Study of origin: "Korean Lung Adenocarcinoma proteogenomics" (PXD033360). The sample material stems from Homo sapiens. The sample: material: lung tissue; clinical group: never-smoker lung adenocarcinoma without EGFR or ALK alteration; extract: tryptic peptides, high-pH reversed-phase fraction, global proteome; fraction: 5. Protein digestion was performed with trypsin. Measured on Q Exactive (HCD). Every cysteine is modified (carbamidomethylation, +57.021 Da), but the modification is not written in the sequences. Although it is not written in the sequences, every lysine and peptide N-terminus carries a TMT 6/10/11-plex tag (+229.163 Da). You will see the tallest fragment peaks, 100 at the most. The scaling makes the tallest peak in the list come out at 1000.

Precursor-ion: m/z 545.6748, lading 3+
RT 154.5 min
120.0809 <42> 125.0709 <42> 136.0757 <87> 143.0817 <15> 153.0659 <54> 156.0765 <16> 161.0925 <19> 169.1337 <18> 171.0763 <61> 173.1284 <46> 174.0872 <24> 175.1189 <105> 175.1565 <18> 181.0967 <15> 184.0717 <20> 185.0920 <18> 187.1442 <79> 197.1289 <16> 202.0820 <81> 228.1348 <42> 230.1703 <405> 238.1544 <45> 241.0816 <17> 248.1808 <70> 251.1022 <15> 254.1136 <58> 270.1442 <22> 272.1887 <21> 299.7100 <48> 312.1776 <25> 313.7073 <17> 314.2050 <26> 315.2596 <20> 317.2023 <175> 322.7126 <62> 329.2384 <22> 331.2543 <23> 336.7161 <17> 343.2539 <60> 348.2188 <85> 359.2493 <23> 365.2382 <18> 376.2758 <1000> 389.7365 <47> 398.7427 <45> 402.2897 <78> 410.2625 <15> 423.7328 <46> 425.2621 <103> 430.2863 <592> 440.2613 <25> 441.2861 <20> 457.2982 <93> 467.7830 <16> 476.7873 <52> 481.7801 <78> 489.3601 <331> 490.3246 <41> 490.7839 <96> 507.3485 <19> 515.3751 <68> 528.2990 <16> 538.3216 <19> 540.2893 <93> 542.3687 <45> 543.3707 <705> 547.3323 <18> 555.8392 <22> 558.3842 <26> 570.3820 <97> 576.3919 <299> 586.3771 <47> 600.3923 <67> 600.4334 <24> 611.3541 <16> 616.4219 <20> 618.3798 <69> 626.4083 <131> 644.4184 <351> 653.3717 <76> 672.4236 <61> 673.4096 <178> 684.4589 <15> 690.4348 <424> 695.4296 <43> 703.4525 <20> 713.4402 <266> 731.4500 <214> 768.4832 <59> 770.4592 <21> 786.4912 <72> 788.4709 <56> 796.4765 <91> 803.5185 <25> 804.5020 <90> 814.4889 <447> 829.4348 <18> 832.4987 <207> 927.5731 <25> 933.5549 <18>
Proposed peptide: SLLTSTINSIK
Conf.: near certain
Precursor mass error: +0.3 ppm; Cleavages seen: 10 of 10; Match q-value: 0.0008; Species: Homo sapiens; Residues the ladder does not order: none
Labelled peaks:
* 174.09 = internal NS-CO
* 184.07 = internal NS-H2O
* 202.08 = internal NS
* 228.13 = internal IN
* 230.17 = intact tag
* 317.20 = b1
* 336.72 = y4-H2O++
* 359.25 = y1-NH3
* 376.28 = y1
* 402.29 = a2
* 430.29 = b2
* 489.36 = y2
* 515.38 = a3
* 543.37 = b3
* 558.38 = y3-H2O
* 576.39 = y3
* 616.42 = a4
* 626.41 = b4-H2O
* 644.42 = b4
* 672.42 = y4-H2O
* 673.41 = y4-NH3
* 690.43 = y4
* 703.45 = a5
* 713.44 = b5-H2O
* 731.45 = b5
* 786.49 = y5-NH3
* 803.52 = y5
* 804.50 = a6
* 814.49 = b6-H2O
* 832.50 = b6
* 927.57 = b7-H2O